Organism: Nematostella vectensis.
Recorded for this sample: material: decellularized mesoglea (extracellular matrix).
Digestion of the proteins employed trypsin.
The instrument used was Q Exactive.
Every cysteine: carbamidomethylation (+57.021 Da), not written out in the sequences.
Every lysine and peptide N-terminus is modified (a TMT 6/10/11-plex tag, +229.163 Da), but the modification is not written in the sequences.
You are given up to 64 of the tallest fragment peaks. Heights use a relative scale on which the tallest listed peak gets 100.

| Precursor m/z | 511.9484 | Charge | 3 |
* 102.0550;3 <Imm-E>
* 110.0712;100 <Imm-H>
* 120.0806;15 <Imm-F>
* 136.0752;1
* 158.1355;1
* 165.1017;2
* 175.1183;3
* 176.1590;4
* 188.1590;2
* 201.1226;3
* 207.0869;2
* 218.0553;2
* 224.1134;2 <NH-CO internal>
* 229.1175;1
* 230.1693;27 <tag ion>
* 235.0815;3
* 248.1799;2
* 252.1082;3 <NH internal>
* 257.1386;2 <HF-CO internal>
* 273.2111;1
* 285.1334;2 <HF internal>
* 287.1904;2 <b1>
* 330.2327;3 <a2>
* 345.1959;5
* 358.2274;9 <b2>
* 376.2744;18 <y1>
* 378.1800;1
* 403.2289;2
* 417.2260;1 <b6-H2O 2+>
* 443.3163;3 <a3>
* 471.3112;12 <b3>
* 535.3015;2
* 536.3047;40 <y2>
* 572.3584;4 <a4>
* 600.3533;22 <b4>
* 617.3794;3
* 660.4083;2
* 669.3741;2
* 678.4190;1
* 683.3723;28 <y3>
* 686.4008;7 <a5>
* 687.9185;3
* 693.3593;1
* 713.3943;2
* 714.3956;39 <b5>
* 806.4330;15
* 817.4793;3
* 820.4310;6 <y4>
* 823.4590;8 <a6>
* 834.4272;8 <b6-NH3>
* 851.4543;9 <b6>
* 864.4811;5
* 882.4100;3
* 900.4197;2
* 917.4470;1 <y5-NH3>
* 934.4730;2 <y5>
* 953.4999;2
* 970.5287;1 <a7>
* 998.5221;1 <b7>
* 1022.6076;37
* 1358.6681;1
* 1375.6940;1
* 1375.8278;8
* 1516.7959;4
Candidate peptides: {"GALENHFCK": "99%"}
Modified residues: only the fixed ones
Calculated mass: 1532.8175 Da
Mass error: +3.8 ppm
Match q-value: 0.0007
Observed mass: 1532.823 Da